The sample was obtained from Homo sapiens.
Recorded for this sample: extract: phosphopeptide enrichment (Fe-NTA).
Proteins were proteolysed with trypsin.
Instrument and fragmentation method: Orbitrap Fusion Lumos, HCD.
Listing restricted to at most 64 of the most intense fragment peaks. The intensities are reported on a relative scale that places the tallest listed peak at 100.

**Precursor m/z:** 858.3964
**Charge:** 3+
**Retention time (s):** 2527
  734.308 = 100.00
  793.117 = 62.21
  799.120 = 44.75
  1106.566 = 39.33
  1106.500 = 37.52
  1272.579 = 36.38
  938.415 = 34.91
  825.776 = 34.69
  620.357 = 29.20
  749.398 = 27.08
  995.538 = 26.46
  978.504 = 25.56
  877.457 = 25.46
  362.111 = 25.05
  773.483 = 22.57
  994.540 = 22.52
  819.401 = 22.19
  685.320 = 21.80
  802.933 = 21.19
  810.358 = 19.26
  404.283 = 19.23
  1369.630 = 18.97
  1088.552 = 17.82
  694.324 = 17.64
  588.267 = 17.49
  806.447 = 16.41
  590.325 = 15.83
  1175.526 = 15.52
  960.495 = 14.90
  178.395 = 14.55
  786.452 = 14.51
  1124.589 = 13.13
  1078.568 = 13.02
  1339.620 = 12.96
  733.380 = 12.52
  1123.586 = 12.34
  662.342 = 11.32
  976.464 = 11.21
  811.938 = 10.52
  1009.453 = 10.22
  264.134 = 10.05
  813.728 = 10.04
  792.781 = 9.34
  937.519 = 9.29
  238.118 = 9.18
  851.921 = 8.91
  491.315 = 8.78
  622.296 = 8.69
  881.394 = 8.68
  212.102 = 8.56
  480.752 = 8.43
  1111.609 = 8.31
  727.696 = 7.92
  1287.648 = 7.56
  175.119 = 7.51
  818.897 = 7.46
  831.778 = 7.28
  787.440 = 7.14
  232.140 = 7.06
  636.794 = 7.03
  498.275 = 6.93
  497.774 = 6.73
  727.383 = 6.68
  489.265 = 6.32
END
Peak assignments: y1 +R (175.119) | y2 +G (232.140) | y6 (622.296) | y8 +GM (810.358) | y9 +A (881.394) | y10 +G (938.415) | y11 +A (1009.453) | y12 +P (1106.500) | y15++ +PPS(+79.97) (734.308) | b1 +(+304.21)-V (404.283) | b2 +S (491.315) | b3 +E (620.357) | b4 +E (749.398) | b5 +Q (877.457) | b6 +T (978.504) | b7 +Q (1106.566) | y13-H3PO4 (1175.526) | y13-H3PO4++ (588.267) | y14-H3PO4 (1272.579) | y14-H3PO4++ (636.794) | y15-H3PO4 (1369.630) | y15-H3PO4++ (685.320) | b6-H2O (960.495) | b7-H2O (1088.552) | a7 (1078.568) | int PPS(+79.97) (362.111)
Candidates, best first: {"(+304.21)-VSEEQTQPPS(+79.97)PAGAGMSTAMGR": "very strong"}
Mods: a TMTpro tag on the N-terminus and phosphorylation on S10; Formula: C96[13C]7H171N28[15N]2O40PS2; Monoisotopic mass: 2572.1623 Da; Error: +2.0 ppm; Explained intensity: 51%; Bonds covered: 15 of 21; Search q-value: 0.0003